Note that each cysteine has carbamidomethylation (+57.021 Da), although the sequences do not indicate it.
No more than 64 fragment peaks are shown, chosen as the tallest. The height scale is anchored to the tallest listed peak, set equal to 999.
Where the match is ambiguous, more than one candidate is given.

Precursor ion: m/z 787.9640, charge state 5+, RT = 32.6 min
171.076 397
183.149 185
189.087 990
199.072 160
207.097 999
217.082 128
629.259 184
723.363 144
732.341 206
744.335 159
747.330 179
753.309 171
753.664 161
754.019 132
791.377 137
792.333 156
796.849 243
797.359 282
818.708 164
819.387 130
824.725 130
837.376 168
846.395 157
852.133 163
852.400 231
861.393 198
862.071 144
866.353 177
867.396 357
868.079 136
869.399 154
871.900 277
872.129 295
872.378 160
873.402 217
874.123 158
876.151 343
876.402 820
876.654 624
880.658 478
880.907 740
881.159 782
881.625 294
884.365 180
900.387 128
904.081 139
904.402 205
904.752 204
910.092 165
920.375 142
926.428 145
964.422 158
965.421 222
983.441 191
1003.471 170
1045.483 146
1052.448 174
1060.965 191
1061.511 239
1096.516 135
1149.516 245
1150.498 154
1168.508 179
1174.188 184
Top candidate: ESSESHNIVITEHEVAQDDHLTQQYNEDRNPIST 0.90
PTMs: none | Calculated monoisotopic mass: 3934.7842 Da | Mass error: -0.1 ppm | Bond coverage: 14 of 33 | Taxon: Homo sapiens | Precursor neutral mass: 3934.784 Da | Termini: one end was not made by the enzyme | Order not fixed by the main ion series: E1-S2, S3-I8, T11-H13, A16-D18, H20-T22, N26-I32, S33-T34
Interpreted peaks:
y2: 207.097
y9: 1045.483
b2: 217.082
b8: 884.365
b9: 983.441
b10: 1096.516
b13^2: 732.341
b14^2: 796.849
b15^2: 846.395
b18^2: 1003.471
b19^2: 1060.965
b22^3: 824.725
b23^3: 867.396
b24^3: 910.092
b25^3: 964.422
b2-H2O: 199.072
b8-H2O: 866.353
b9-H2O: 965.421
b15-H2O^2: 837.376
b16-NH3^2: 873.402
b19-NH3^2: 1052.448
a2: 189.087

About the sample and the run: Sample origin: Homo sapiens. The sample: material: seminal plasma; clinical group: healthy normozoospermic fertile. Protease for the digest: trypsin. MS/MS acquired on Q Exactive HF.